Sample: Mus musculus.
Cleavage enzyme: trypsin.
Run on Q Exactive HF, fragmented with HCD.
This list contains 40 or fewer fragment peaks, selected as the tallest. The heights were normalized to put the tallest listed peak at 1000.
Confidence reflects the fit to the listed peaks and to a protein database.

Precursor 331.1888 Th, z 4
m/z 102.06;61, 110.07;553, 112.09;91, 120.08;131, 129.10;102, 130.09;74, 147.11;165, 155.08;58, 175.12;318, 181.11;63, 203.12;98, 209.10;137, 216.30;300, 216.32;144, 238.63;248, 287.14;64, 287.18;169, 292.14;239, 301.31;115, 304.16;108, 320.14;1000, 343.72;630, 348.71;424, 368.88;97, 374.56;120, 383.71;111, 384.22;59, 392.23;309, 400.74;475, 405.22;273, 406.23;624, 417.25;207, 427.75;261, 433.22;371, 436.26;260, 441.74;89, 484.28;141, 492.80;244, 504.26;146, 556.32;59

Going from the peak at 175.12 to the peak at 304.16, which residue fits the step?
A difference of 129.04 is observed; it matches glutamate (E), residue mass 129.04.

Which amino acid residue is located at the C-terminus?
Arginine [R].

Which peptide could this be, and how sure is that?
EAHLANLRIER
Estimated probability: 99%

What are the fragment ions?
ion	m/z
a1	102.06
imm. H	110.07
imm. R-NH3	112.09
y1	175.12
int AH-CO	181.11
int AH	209.10
y4++	287.18
y2	304.16
b3-H2O	320.14
y5++	343.72
y9+++	374.56
y6-NH3++	392.23
y6++	400.74
y3	417.25
y7-NH3++	427.75
b4-H2O	433.22
y7++	436.26
y8-NH3++	484.28
y8++	492.80
b5-H2O	504.26
y4-NH3	556.32

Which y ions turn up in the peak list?
y1, y2, y3, y4, y5, y6, y7, y8 and y9.

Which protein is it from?
ERC protein 2 (Erc2, Q6PH08), residues 834 to 844.